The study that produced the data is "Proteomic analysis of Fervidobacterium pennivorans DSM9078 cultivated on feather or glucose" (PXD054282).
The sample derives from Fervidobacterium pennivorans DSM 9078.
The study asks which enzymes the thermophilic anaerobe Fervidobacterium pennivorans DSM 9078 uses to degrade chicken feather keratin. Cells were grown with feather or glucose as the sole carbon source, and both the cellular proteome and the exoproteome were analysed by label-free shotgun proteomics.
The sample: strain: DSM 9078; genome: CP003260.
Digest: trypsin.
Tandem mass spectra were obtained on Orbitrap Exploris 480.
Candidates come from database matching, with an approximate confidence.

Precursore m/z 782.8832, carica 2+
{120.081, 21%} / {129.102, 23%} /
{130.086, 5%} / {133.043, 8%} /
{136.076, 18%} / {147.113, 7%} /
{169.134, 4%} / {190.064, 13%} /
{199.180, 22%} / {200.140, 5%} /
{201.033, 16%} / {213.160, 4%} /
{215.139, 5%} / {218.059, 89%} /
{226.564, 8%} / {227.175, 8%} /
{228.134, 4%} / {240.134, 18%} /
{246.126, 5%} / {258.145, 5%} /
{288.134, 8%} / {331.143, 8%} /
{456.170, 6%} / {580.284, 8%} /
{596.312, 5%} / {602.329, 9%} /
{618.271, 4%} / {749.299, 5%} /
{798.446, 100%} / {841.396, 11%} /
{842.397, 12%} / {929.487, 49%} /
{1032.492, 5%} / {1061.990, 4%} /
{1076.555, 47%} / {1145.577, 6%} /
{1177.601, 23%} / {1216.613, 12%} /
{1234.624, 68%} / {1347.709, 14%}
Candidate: GC(+57.02)IGTFMPVRENLA
Assignment confidence: 99%
Calculated mass: 1563.7538 Da
Precursor mass error: -1.2 ppm
Intensity explained: 69%
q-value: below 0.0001
Protein: AMMECR1 domain-containing protein (Ferpe_1949, H9UEQ5)
Location: 55-68
Organism: Fervidobacterium pennivorans
Measured neutral mass: 1563.752 Da
Cleavage: one end was not made by the enzyme
Residues the ladder does not order: G1-C2, P8-V9, R10-A14
Explained peaks:
y5: 602.329
y7: 798.446
y8: 929.487
y9: 1076.555
y10: 1177.601
y11: 1234.624
y12: 1347.709
b2: 218.059
b3: 331.143
y11-H2O: 1216.613
b6-H2O: 618.271
a2: 190.064
int NL-CO: 200.140
int NL: 228.134
int PVREN: 596.312
F immonium: 120.081
C(cam) immonium: 133.043